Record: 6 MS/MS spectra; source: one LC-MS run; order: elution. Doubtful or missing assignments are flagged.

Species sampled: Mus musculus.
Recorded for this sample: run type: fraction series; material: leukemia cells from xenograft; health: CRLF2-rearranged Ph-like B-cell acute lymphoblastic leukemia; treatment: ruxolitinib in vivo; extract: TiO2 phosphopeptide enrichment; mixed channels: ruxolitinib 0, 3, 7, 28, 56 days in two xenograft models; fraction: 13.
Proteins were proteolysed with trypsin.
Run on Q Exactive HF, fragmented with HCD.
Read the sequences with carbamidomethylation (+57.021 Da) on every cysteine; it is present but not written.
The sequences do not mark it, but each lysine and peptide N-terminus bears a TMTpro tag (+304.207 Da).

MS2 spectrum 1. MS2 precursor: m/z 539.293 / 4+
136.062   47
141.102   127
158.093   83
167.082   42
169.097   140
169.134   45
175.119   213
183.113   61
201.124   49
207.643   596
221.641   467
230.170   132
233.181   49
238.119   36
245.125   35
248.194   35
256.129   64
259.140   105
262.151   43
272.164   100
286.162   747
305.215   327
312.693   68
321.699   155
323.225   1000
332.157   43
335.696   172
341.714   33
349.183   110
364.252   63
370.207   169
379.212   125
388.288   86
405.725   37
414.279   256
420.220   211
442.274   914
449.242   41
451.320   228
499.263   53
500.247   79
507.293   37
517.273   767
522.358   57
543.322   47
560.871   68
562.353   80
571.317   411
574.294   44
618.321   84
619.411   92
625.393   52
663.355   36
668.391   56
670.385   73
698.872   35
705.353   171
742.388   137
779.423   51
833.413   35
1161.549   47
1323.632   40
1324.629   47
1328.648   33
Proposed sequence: FSPLSEPSGQRFPASSR
Chance of being right: 55%
Peak annotations: 517.273 (y5) | 305.215 (tag ion) | 175.119 (y1) | 420.220 (y4) | 349.183 (y3) | 259.140 (y5++) | 158.093 (y1-NH3) | 500.247 (y5-NH3) | 499.263 (y5-H2O) | 332.157 (y3-NH3) | 262.151 (y2) | 245.125 (y2-NH3)

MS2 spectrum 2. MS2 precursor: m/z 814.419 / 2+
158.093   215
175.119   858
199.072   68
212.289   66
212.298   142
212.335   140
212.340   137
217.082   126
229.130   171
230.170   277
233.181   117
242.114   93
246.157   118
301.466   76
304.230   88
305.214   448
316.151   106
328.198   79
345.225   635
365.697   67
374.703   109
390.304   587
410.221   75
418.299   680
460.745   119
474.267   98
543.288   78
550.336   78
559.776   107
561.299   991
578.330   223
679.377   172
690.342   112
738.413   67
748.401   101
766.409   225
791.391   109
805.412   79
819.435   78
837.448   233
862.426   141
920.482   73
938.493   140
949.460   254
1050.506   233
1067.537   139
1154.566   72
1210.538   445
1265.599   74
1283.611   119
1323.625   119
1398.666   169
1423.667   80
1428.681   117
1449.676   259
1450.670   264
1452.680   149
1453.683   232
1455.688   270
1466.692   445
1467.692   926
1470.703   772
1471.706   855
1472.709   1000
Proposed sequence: LCTSAAESEVTR
Chance of being right: 99%
Modifications: only the fixed ones
Molecular formula: C60[13C]7H115N17[15N]2O25S
Theoretical neutral mass: 1626.8208 Da
Share of listed intensity explained: 34%
Cleavages seen: 6 of 11
Organism: Mus musculus
Stretches of unproven order: A6-T11
Peak annotations: 175.119 (y1) | 418.299 (b1) | 390.304 (a1) | 305.214 (tag ion) | 1210.538 (y11) | 949.460 (y9) | 837.448 (b5) | 1050.506 (y10) | 766.409 (b4) | 578.330 (b2) | 158.093 (y1-NH3) | 679.377 (b3) | 862.426 (y8) | 791.391 (y7) | 316.151 (internal SEV) | 748.401 (b4-H2O) | 805.412 (prec-H2O++) | 819.435 (b5-H2O) | 550.336 (a2) | 738.413 (a4)

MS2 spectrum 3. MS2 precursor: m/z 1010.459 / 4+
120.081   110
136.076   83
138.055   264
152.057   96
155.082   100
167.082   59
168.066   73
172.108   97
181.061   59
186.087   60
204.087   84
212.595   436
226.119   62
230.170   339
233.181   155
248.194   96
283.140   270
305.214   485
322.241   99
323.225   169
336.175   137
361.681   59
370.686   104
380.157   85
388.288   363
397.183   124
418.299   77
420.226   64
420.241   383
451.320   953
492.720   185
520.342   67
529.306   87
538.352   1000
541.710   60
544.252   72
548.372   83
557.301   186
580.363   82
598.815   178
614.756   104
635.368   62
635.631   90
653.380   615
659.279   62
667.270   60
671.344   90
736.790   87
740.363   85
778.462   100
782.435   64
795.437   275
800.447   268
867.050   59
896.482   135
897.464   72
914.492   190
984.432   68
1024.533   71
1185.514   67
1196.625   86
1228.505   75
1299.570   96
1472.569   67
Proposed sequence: DHNS[Phospho]EDEDEDKYADDIDM[Oxidation]PGQNFDSK at M+1
Chance of being right: 90%
Modifications: phosphorylation on S4 and oxidation on M18
Molecular formula: C147[13C]21H253N36[15N]6O68PS
Theoretical neutral mass: 4036.7615 Da
Share of listed intensity explained: 65%
Cleavages seen: 10 of 25
Organism: Mus musculus
Stretches of unproven order: S4-D6, E7-M18, P19-Q21
Peak annotations: 538.352 (y2) | 451.320 (y1) | 653.380 (y3) | 305.214 (tag ion) | 420.241 (b1) | 283.140 (internal PGQ) | 800.447 (y4) | 914.492 (y5) | 557.301 (b2) | 492.720 (b6-H3PO4++) | 598.815 (y8++) | 336.175 (b3++) | 896.482 (y5-H2O) | 397.183 (internal PGQN) | 120.081 (imm. F) | 614.756 (b8-H3PO4++) | 370.686 (b4-H3PO4++) | 155.082 (internal PG) | 671.344 (b3) | 736.790 (b10-H3PO4++) | 529.306 (a2) | 1196.625 (y8) | 740.363 (b4-H3PO4) | 136.076 (imm. Y) | 1228.505 (b8-H3PO4) | 544.252 (internal PGQNF) | 897.464 (y5-NH3) | 1024.533 (y6-H2O) | 984.432 (b6-H3PO4) | 520.342 (y2-H2O) | 1472.569 (b10-H3PO4) | 782.435 (y4-H2O) | 635.368 (y3-H2O) | 659.279 (internal PGQNFD) | 186.087 (internal GQ) | 541.710 (b6++)

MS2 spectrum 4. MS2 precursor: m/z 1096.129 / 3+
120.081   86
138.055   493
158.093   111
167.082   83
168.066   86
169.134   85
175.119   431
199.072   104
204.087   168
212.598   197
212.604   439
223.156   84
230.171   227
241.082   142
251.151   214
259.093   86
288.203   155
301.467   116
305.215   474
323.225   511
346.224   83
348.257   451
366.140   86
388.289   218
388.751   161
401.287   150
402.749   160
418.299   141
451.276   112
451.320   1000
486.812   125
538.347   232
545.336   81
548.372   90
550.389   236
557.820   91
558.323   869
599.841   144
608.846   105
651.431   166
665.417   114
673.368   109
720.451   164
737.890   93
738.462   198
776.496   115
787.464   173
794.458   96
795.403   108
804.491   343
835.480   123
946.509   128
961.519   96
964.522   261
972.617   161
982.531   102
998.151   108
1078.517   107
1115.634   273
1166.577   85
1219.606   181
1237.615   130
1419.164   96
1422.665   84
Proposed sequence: no confident match

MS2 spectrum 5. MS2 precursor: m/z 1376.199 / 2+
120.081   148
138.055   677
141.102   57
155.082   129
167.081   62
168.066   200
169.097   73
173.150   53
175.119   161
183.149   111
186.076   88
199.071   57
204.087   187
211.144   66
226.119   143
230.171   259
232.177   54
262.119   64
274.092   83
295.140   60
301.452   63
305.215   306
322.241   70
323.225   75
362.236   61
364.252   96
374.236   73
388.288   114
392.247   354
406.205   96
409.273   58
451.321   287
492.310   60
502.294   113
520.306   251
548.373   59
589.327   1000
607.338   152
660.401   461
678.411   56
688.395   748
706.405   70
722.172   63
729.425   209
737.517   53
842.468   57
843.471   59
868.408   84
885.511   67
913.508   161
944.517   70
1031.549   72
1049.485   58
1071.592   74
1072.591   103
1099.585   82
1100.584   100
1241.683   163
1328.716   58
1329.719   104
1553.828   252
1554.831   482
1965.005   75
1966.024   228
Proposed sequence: SQS[Phospho]VPGAWPGASPLSSQPLLGSSR at M+1
Chance of being right: 98%
Modifications: phosphorylation on S3
Molecular formula: C111[13C]7H190N31[15N]2O40P
Theoretical neutral mass: 2749.3761 Da
Share of listed intensity explained: 58%
Cleavages seen: 11 of 23
Organism: Mus musculus
Stretches of unproven order: S3-V4, P5-W8, P9-A11, P13-L14, S16-Q17, P18-L20, G21-S23
Peak annotations: 589.327 (b3-H3PO4) | 688.395 (b4-H3PO4) | 1554.831 (y16 isotope) | 392.247 (b1) | 305.215 (tag ion) | 1553.828 (y16) | 520.306 (b2) | 1966.024 (y20 isotope) | 729.425 (y7) | 1241.683 (y12) | 175.119 (y1) | 913.508 (b7-H3PO4) | 226.119 (internal QP) | 155.082 (internal PG) | 502.294 (b2-H2O) | 183.149 (internal PL-CO) | 1329.719 (y13 isotope) | 1100.584 (b8-H3PO4 isotope) | 364.252 (a1) | 406.205 (y4) | 1099.585 (b8-H3PO4) | 1965.005 (y20) | 1031.549 (y10) | 944.517 (y9) | 211.144 (internal PL) | 492.310 (a2) | 843.471 (b6-H3PO4 isotope) | 1328.716 (y13) | 842.468 (b6-H3PO4)

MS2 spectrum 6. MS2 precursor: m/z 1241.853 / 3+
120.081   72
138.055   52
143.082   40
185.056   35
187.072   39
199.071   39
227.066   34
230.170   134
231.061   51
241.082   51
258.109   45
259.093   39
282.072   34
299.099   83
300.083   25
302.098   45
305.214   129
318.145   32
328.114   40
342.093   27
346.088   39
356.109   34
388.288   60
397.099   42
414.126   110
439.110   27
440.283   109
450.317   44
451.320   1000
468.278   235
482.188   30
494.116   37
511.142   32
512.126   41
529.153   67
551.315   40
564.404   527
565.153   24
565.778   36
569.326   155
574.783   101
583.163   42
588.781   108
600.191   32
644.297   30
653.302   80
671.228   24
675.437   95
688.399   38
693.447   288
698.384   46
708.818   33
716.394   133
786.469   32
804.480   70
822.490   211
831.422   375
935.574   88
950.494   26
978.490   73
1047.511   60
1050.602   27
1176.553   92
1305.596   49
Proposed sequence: YTFDFS[Phospho]EEEDDDAAAADDS[Phospho]NDLEELK at M+1
Chance of being right: 98%
Modifications: phosphorylation on S6 and phosphorylation on S19
Molecular formula: C140[13C]14H228N30[15N]4O68P2
Theoretical neutral mass: 3721.5255 Da
Share of listed intensity explained: 73%
Cleavages seen: 11 of 25
Organism: Mus musculus
Stretches of unproven order: S6-N20
Peak annotations: 451.320 (y1) | 564.404 (y2) | 831.422 (b4) | 693.447 (y3) | 468.278 (b1) | 822.490 (y4) | 569.326 (b2) | 716.394 (b3) | 305.214 (tag ion) | 440.283 (a1) | 675.437 (y3-H2O) | 1176.553 (b7-H3PO4) | 935.574 (y5) | 978.490 (b5) | 120.081 (imm. F) | 804.480 (y4-H2O) | 1047.511 (b6-H3PO4) | 231.061 (internal DD) | 241.082 (internal EE-H2O) | 1305.596 (b8-H3PO4) | 698.384 (b3-H2O) | 258.109 (internal DAA) | 302.098 (internal DDA) | 551.315 (b2-H2O) | 143.082 (internal AA) | 346.088 (internal DDD) | 187.072 (internal DA) | 259.093 (internal EE) | 688.399 (a3) | 1050.602 (y6) | 950.494 (a5)